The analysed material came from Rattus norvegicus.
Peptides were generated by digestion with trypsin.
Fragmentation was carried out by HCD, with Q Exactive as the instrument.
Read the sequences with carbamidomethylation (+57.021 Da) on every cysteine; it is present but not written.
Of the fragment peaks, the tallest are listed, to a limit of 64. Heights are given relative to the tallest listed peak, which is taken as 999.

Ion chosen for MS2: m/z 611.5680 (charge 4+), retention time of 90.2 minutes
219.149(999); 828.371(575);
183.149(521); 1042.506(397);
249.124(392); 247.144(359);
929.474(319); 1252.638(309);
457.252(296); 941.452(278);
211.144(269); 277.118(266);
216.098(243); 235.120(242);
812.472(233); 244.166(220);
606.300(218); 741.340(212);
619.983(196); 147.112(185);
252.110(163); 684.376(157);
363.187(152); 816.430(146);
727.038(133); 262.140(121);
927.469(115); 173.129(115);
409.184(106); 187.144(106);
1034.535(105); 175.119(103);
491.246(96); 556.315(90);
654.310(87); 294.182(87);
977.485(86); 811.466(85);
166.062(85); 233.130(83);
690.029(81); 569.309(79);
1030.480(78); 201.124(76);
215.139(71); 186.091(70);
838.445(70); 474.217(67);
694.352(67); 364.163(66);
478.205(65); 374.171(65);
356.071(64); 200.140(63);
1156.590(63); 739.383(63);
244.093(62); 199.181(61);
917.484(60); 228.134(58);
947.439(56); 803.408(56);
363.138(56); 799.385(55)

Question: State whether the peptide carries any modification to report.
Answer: No modifications to list.

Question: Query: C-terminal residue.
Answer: K (lysine).

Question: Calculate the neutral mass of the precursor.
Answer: The value is 2442.243 Da, the product of (m/z − 1.00728) and 4.

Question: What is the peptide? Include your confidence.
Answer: VFEPLPHENKPLTLSSYQTDK (confidence 0.99)

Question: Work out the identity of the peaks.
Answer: {"147.11": "y1", "173.13": "int. LS-CO", "183.15": "int. PL-CO", "187.14": "int. LT-CO", "201.12": "int. LS", "211.14": "int. PL", "215.14": "int. LT", "216.10": "int. EN-CO", "219.15": "a2", "235.12": "int. PH", "244.09": "int. EN", "247.14": "b2", "249.12": "int. FE-CO", "262.14": "y2", "277.12": "int. FE", "363.19": "y3", "364.16": "int. PHE", "374.17": "int. FEP", "474.22": "y4-NH3", "478.21": "int. PHEN", "491.25": "y4", "606.30": "int. PHENK", "619.98": "y16^3", "654.31": "y5", "690.03": "y18^3", "739.38": "y13-NH3^2", "741.34": "y6", "803.41": "y14-H2O^2", "828.37": "y7", "929.47": "y16^2", "941.45": "y8", "1034.54": "y18^2", "1042.51": "y9", "1252.64": "y11"}

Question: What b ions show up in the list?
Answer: b2.